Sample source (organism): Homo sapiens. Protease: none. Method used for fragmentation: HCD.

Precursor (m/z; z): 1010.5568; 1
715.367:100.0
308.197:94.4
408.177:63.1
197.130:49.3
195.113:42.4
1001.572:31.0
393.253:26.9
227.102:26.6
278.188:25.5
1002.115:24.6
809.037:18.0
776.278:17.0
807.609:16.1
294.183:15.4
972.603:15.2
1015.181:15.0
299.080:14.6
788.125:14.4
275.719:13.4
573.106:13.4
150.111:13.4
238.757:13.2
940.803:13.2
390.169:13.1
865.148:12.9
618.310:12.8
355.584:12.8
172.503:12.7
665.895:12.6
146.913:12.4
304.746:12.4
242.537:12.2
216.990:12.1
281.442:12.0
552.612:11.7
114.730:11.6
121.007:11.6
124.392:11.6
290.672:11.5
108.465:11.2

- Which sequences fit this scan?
  VPVPPLPEY (prob. 98%)

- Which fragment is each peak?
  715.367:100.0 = y6
308.197:94.4 = internal-PPL
408.177:63.1 = y3
197.130:49.3 = b2
195.113:42.4 = ?
1001.572:31.0 = ?
393.253:26.9 = b4
227.102:26.6 = ?
278.188:25.5 = ?
1002.115:24.6 = ?
809.037:18.0 = ?
776.278:17.0 = ?
807.609:16.1 = ?
294.183:15.4 = internal-PVP
972.603:15.2 = ?
1015.181:15.0 = ?
299.080:14.6 = ?
788.125:14.4 = ?
275.719:13.4 = ?
573.106:13.4 = ?
150.111:13.4 = ?
238.757:13.2 = ?
940.803:13.2 = ?
390.169:13.1 = y3-H2O
865.148:12.9 = ?
618.310:12.8 = y5
355.584:12.8 = ?
172.503:12.7 = ?
665.895:12.6 = ?
146.913:12.4 = ?
304.746:12.4 = ?
242.537:12.2 = ?
216.990:12.1 = ?
281.442:12.0 = ?
552.612:11.7 = ?
114.730:11.6 = ?
121.007:11.6 = ?
124.392:11.6 = ?
290.672:11.5 = ?
108.465:11.2 = ?

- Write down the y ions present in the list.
  y3, y5 and y6.

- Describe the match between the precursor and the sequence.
  Error in ppm: +1.1 (calculated m/z 1010.5557).

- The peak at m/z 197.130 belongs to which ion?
  m/z 197.130 represents b2, namely the first 2 residues (VP), charge 1+.